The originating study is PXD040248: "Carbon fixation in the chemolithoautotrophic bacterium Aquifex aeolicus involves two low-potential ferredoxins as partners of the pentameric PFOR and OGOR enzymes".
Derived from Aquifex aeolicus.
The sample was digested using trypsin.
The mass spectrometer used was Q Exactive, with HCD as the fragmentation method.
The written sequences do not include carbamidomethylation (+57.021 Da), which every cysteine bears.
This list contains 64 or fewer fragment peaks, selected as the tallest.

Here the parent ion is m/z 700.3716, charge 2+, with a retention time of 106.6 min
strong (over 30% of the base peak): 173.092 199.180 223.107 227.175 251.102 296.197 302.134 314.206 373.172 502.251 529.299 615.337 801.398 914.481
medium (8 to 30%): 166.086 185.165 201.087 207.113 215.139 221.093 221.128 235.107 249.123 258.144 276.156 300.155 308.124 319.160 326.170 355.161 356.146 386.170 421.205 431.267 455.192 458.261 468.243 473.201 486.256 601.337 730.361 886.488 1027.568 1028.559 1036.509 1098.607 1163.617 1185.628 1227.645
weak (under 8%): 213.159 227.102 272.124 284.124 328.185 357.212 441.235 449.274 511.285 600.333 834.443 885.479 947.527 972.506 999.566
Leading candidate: TAEALIADLPEEK - 99%
PTMs: none; Calculated mass: 1398.7242 Da; Precursor mass error: +3.2 ppm; Intensity explained: 44%; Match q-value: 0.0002; Protein: Chaperonin GroEL (groEL, O67943)
What each peak is:
- 173.092: b2
- 258.144: y2-H2O
- 272.124: internal AEA
- 276.156: y2
- 284.124: b3-H2O
- 300.155: internal IAD
- 302.134: b3
- 326.170: internal DLP
- 355.161: b4-H2O
- 356.146: internal PEE
- 373.172: b4
- 458.261: a5
- 468.243: b5-H2O
- 486.256: b5
- 502.251: y4
- 615.337: y5
- 730.361: y6
- 801.398: y7
- 914.481: y8
- 1027.568: y9
- 1098.607: y10
- 1227.645: y11